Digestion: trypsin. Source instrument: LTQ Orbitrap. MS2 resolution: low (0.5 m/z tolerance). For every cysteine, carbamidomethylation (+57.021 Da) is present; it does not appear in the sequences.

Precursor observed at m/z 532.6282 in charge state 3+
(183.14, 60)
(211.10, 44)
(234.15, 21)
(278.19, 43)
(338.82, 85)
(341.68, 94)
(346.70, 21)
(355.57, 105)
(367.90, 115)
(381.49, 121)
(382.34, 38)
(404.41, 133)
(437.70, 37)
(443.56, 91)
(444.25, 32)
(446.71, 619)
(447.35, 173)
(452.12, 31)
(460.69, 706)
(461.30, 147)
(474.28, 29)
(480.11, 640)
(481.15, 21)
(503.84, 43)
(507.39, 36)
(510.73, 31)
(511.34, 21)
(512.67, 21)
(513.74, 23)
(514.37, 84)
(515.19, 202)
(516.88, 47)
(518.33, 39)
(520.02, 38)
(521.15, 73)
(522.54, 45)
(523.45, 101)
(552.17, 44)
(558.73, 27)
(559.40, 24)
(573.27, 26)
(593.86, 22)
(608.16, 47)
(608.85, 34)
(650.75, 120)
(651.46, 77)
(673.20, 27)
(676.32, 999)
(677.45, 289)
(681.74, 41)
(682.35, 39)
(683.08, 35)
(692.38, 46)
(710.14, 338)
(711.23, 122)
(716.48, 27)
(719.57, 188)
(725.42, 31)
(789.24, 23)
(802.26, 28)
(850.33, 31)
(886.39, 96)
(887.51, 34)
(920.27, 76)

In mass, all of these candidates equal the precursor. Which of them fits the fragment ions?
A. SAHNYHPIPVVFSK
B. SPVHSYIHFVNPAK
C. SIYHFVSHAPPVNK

A, that is, SAHNYHPIPVVFSK.

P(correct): 99%
Fragment assignments:
234.15	y2
338.82	y6++
355.57	b6++
404.41	b7++
443.56	y8++
460.69	b8++
480.11	y4
481.15	y4 isotope
558.73	b10++
593.86	y10++
608.16	b11++
650.75	y11++
676.32	y6
677.45	y6 isotope
681.74	b12++
710.14	b6
711.23	b6 isotope
719.57	y12++
725.42	b13++
886.39	y8
887.51	y8 isotope
920.27	b8